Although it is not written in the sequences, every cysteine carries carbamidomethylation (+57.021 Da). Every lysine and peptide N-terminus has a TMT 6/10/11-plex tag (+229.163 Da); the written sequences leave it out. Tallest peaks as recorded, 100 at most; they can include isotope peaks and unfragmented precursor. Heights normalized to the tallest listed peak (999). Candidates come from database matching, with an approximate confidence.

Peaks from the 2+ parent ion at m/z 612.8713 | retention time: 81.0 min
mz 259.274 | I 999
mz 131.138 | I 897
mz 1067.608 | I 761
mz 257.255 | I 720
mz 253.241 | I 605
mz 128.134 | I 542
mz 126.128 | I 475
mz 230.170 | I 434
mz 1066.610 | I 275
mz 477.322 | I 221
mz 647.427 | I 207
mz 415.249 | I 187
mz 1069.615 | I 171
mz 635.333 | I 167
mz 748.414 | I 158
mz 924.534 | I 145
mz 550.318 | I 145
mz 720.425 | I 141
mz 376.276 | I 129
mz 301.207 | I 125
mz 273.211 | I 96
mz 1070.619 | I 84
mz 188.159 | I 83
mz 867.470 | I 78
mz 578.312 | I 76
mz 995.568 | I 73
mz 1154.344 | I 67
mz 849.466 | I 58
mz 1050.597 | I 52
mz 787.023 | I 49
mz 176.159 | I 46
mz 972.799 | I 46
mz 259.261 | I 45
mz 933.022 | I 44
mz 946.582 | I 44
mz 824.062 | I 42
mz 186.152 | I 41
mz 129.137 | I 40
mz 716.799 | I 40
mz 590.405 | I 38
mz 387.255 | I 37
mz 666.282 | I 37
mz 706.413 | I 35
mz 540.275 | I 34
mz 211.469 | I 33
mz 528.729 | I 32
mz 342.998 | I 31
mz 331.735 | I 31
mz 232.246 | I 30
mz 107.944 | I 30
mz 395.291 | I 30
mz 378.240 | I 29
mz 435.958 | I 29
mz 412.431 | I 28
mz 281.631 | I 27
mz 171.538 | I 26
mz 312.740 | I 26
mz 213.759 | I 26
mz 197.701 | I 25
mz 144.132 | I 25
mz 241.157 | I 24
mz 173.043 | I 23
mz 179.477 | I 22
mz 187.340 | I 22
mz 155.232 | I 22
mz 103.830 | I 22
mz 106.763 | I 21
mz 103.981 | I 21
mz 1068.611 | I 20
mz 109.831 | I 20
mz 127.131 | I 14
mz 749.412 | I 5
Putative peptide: ANYGITK
Certainty: confident
Formula: C50[13C]8H95N11[15N]2O15 | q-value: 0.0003 | From protein: Heterogeneous nuclear ribonucleoprotein U-like protein 1 (MGAL_10B089237, A0A8B6GMB0) | Organism: Mytilus galloprovincialis | Observed mass: 1223.728 Da | Order not shown by the fragments: none
Peak assignments:
m/z 126.13: reporter ion
m/z 127.13: reporter ion
m/z 128.13: reporter ion
m/z 129.14: reporter ion
m/z 131.14: reporter ion
m/z 230.17: intact tag
m/z 273.21: a1
m/z 301.21: b1
m/z 376.28: y1
m/z 387.26: a2
m/z 415.25: b2
m/z 477.32: y2
m/z 550.32: a3
m/z 578.31: b3
m/z 590.41: y3
m/z 635.33: b4
m/z 647.43: y4
m/z 720.43: a5
m/z 748.41: b5
m/z 749.41: b5 isotope
m/z 849.47: b6
m/z 924.53: y6

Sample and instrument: The sample under study is from Mytilus galloprovincialis. Gill proteins extracted in urea/thiourea/CHAPS, pooled (4 gills), acetone-precipitated, reduced, alkylated, trypsin-digested, TMT6plex-labelled, high-pH reversed-phase fractionated (8 fractions); nanoLC-MS/MS on an LTQ Orbitrap Elite. Recorded for this sample: run type: fraction series; material: gills; mixed conditions: control, solvent control (acetone) and TDCPP 10 µg/L at 7 and 28 days; extract: high pH reversed-phase peptide fraction; fraction: fraction 5. Digestion: trypsin. Measured on LTQ Orbitrap Elite.